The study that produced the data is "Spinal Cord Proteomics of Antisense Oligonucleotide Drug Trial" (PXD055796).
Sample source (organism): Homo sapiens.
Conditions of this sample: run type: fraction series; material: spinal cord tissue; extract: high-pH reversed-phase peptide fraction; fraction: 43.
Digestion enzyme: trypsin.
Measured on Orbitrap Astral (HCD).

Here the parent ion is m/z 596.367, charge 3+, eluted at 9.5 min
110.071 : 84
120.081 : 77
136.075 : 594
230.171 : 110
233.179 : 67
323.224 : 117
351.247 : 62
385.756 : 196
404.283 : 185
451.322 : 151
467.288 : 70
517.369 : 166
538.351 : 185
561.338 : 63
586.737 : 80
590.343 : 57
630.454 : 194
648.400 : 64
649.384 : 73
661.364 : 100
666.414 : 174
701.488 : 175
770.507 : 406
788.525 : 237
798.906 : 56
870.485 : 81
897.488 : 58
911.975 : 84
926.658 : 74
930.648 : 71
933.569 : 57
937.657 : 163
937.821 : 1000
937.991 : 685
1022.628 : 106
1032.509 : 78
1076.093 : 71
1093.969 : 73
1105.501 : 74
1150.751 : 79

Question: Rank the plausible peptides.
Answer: (+304.21)-VLLASYAVQSK(+304.21)
Match probability: 99%

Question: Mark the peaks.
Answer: immonium Y (136.075); b1 (404.283); y1 (451.322); b2 (517.369); y2 (538.351); b3 (630.454); y3-H2O (648.400); y3-NH3 (649.384); y3 (666.414); b4 (701.488); b5-H2O (770.507); b5 (788.525); b6-H2O (933.569); b7 (1022.628)

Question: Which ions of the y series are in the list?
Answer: y1, y2 and y3.